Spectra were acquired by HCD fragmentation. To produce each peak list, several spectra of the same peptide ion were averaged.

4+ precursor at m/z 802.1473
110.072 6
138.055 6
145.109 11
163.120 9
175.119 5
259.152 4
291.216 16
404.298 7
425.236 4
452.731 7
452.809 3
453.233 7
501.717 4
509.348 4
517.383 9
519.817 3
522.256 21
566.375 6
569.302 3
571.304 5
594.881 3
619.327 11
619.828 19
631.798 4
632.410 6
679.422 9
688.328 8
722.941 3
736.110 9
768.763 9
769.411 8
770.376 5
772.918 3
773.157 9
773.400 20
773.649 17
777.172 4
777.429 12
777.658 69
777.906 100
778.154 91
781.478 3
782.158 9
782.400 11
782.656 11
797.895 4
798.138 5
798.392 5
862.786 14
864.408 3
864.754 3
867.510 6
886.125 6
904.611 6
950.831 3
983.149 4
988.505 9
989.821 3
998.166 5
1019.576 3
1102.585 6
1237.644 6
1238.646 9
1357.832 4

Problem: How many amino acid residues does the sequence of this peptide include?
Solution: Peptide length = 24 residues.

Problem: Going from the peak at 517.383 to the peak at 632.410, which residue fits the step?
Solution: The separation is 115.027, consistent with aspartate (D) at residue mass 115.027.

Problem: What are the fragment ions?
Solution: 291.216 -> y1; 404.298 -> y2; 517.383 -> y3; 632.410 -> y4; 904.611 -> y5; 452.809 -> y5++; 509.348 -> y6++; 566.375 -> y7++; 1357.832 -> y9; 679.422 -> y9++; 722.941 -> y10++; 1102.585 -> y17++; 862.786 -> y20+++; 983.149 -> y23+++; 259.152 -> b1; 453.233 -> b3; 501.717 -> b7++; 522.256 -> b4-H3PO4; 452.731 -> b7-H3PO4++; 688.328 -> b12-H3PO4++; 425.236 -> a3; 777.658 -> parent-H3PO4++++; 797.895 -> parent-NH3++++; 110.072 -> imm H; 145.109 -> cleaved tag; 777.906 -> parent-H3PO4++++ 13C; 778.154 -> parent-H3PO4++++ 13C2; 798.138 -> parent-NH3++++ 13C; 798.392 -> parent-NH3++++ 13C2

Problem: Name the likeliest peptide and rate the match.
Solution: [iTRAQ4plex]-NGHS[Phospho]PERPTASDC[Carbamidomethyl]QSPENIK[iTRAQ4plex]DILK[iTRAQ4plex]
Certainty: almost certain